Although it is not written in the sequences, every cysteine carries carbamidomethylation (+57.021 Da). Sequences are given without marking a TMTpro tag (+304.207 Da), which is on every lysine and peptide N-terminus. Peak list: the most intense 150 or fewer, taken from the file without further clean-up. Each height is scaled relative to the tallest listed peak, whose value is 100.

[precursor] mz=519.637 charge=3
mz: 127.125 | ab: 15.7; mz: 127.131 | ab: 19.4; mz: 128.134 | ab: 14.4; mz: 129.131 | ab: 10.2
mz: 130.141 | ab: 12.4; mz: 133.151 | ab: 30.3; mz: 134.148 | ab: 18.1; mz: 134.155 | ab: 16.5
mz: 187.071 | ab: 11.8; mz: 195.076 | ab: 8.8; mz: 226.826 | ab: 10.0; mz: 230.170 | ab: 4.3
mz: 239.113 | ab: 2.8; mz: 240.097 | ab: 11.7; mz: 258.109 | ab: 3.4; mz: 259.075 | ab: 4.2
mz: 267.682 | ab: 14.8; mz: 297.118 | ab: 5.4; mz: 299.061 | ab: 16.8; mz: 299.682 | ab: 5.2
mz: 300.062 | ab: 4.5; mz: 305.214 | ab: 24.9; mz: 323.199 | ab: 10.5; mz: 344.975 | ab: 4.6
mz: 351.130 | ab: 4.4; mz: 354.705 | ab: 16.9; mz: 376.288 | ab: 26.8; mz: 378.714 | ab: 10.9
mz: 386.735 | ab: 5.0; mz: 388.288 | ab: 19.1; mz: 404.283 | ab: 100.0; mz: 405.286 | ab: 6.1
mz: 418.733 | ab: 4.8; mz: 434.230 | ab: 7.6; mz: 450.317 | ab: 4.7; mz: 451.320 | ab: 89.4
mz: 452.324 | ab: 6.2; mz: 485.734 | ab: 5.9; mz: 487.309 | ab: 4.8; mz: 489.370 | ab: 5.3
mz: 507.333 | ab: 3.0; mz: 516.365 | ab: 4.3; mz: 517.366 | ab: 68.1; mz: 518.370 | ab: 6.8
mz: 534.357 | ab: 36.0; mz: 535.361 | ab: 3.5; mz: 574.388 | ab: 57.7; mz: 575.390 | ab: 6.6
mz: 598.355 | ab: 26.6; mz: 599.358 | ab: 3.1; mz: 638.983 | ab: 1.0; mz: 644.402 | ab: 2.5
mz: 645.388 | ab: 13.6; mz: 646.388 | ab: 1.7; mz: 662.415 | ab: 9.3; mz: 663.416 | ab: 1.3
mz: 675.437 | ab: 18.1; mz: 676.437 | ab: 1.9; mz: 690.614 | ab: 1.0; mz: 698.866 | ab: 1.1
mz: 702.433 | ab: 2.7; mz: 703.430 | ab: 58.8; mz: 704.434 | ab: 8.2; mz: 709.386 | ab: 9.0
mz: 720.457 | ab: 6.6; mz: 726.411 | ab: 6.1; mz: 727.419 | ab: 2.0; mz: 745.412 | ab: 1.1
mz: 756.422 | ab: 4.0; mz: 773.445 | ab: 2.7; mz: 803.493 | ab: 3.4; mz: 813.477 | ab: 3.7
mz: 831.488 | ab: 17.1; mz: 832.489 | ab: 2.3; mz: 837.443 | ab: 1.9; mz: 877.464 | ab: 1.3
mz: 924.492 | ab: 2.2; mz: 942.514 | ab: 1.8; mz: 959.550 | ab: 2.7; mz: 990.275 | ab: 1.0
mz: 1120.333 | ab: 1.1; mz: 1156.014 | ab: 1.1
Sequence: VIGEQQM[+15.9949]K
ID confidence: very strong, 99%
Elemental formula: C55[13C]14H119N13[15N]4O20S | Calculated monoisotopic mass: 1555.8889 Da | Order not shown by the fragments: none
Identified fragments: tag reporter 127.125, tag reporter 127.131, tag reporter 128.134, tag reporter 129.131, tag reporter 130.141, tag reporter 133.151, tag reporter 134.148, tag reporter 134.155, int(GE) 187.071, int(EQ-H2O) 240.097, int(EQ) 258.109, y2-CH4SO++ 267.682, y2++ 299.682, cleaved tag 305.214, a1 376.288, b1 404.283, b1 iso1 405.286, y1 451.320, y1 iso1 452.324, a2 489.370, b2 517.366, b2 iso1 518.370, y2-CH4SO 534.357, y2-CH4SO iso1 535.361, b3 574.388, b3 iso1 575.390, y2 598.355, y2 iso1 599.358, y3-CH4SO 662.415, y3-CH4SO iso1 663.416, a4 675.437, a4 iso1 676.437, b4 703.430, b4 iso1 704.434, y3-NH3 709.386, y3 726.411, y3 iso1 727.419, a5 803.493, b5-H2O 813.477, b5 831.488, b5 iso1 832.489, y4-NH3 837.443, b6-NH3 942.514, b6 959.550

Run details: Enzymatic digestion was performed using trypsin. Mass spectrometer: Orbitrap Fusion Lumos.